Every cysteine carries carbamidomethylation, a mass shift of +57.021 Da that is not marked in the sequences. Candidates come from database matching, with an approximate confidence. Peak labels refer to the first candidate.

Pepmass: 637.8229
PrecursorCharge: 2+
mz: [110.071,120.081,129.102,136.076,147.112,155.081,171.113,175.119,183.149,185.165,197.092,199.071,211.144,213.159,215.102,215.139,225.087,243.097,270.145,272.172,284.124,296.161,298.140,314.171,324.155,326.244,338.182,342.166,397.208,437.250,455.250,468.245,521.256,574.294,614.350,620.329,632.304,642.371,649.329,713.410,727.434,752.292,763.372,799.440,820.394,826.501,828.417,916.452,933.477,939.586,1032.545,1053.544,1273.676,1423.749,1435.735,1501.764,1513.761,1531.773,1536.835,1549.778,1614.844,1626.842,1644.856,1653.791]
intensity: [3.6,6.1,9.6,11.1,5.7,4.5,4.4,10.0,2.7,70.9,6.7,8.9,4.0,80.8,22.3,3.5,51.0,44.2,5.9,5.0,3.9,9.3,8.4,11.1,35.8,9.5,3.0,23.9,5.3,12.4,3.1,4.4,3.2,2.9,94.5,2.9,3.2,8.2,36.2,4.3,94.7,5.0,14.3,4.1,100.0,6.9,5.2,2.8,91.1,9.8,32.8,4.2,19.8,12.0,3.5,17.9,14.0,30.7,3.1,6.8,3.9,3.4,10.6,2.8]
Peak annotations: y1 = 175.119, y2 = 338.182, y3 = 437.250, y5 = 649.329, y6 = 763.372, y7 = 820.394, y8 = 933.477, y9 = 1032.545, b2 = 243.097, b3 = 342.166, b4 = 455.250, y5-NH3 = 632.304, y8-NH3 = 916.452, b2-H2O = 225.087, b3-H2O = 324.155, a2 = 215.102, a3 = 314.171, int LG = 171.113, int VL-CO = 185.165, int VL = 213.159, imm Y = 136.076
Sequence: (+26.02)-DTVLGNPDVYR
Confidence in the match: likely
Also possible: none

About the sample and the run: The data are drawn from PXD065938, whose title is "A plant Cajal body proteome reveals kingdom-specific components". This sample is of Nicotiana benthamiana origin. The sample: material: leaf nuclear fractions and isolated Cajal bodies; extract: fluorescence-activated sorted nuclei and particles, crosslink reversed; method: label-free, Orbitrap Exploris 480, top20 HCD; pooled peak list. Digestion was done with trypsin. The software merged each recognised isotope cluster into one peak at charge 1.